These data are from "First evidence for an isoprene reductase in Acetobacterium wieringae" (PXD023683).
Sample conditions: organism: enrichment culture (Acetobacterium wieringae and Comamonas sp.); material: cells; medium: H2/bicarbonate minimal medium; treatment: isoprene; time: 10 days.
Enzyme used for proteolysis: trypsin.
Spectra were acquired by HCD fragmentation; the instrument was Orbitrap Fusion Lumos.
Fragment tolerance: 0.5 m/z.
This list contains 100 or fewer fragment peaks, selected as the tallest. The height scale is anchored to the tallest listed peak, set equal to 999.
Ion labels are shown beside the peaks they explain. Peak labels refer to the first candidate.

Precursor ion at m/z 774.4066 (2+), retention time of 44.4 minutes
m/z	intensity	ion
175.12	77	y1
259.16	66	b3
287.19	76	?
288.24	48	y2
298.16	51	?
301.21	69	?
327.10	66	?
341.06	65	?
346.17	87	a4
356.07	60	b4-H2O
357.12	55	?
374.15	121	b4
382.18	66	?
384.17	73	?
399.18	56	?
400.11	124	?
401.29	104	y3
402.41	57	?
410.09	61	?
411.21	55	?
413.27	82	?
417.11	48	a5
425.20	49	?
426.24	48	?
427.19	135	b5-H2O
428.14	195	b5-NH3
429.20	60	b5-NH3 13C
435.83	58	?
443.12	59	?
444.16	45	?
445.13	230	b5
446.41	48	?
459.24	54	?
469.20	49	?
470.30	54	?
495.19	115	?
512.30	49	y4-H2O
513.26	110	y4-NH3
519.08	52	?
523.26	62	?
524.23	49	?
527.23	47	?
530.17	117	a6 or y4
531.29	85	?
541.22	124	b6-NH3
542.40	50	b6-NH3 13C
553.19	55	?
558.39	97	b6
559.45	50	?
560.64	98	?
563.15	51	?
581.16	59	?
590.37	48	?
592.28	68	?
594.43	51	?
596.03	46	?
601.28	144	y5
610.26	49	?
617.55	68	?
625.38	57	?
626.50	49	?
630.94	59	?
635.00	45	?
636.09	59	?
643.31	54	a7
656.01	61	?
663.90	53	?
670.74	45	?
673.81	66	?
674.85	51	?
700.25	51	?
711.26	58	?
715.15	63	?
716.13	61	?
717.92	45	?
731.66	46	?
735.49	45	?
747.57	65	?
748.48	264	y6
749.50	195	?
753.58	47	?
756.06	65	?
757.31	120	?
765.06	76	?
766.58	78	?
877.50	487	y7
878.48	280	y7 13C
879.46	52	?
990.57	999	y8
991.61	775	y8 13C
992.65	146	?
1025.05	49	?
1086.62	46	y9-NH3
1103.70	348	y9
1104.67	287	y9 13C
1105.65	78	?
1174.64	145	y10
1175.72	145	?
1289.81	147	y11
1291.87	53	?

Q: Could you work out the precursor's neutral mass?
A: 1546.799 Da, where the mass equals 2 times (m/z − 1.00728).

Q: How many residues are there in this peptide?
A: The peptide has 14 residues.

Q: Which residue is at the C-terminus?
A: R, that is, arginine.

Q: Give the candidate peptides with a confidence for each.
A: SGNDAILEFAELIR
Probability correct: 99%

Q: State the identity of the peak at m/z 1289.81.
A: m/z 1289.81: y11, the last 11 residues (DAILEFAELIR), charge 1+.

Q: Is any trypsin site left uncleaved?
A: No missed cleavages.